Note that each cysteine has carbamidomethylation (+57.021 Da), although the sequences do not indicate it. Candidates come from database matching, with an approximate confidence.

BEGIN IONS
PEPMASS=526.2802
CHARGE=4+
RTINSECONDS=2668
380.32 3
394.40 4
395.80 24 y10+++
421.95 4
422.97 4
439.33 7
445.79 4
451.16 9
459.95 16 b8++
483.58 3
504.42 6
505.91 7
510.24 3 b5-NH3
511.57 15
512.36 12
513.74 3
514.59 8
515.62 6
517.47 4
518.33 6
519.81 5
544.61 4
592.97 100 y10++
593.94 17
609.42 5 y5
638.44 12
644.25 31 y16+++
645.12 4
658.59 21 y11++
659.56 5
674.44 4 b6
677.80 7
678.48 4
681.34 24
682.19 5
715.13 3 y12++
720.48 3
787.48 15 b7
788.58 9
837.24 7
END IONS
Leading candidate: ATEKPFLMPIEHVYEIGK
Estimated probability: 99%
Modified residues: none
Monoisotopic mass: 2101.0918 Da
Backbone bonds with an ion: 5 of 17
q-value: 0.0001
Taxon: Trypanosoma brucei
Residues the ladder does not order: A1-T2, E3-F6, P9-V13, Y14-K18

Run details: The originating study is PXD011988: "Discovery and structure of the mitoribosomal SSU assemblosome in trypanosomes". Material from Trypanosoma brucei brucei TREU927 was analysed. The proteins had been digested by trypsin. The data come from LTQ Orbitrap Elite. The fragment scans are low resolution (about ±0.5 m/z).